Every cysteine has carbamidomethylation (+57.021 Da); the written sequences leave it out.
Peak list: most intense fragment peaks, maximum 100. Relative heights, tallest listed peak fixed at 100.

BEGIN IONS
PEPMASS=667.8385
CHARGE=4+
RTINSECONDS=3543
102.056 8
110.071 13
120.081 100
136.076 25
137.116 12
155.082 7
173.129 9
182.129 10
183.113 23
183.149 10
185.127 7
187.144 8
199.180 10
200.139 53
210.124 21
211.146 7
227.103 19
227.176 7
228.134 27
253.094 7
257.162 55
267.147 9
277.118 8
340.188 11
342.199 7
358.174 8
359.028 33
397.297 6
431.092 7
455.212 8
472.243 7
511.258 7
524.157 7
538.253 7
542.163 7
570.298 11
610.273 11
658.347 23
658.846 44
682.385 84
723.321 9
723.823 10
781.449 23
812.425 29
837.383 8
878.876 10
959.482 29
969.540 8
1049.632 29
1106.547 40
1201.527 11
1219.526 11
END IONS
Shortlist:
  ECHDPSDR(+10)LVPELDTIVPLESTK(+8) | 0.90
Mods: a heavy SILAC label on R8 and a heavy SILAC label on K23
Matched intensity: 25%
Protein match: Propionyl-CoA carboxylase beta chain, mitochondrial (PCCB, P05166)
Precursor neutral mass: 2667.325 Da
Peaks accounted for:
  472.243 y4
  682.385 y6
  781.449 y7
  542.163 b4
  1219.526 b10
  610.273 b10++
  723.321 b12++
  837.383 b14++
  137.116 y1-H2O
  524.157 b4-H2O
  1201.527 b10-H2O
  102.056 a1
  340.188 int(PEL)
  455.212 int(PELD)
  110.071 immonium H
  723.823 b12++ 13C

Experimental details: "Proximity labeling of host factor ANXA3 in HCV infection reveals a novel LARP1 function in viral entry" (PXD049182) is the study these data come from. SILAC-labeled Huh7.5 cells, biotin labeling, streptavidin pull-down of mixed light/heavy lysates, SDS-PAGE and in-gel trypsin digestion; nanoAcquity C18 60 min gradient, Q Exactive DDA top15 HCD. The protease used was trypsin. Data were collected with HCD fragmentation on Q Exactive.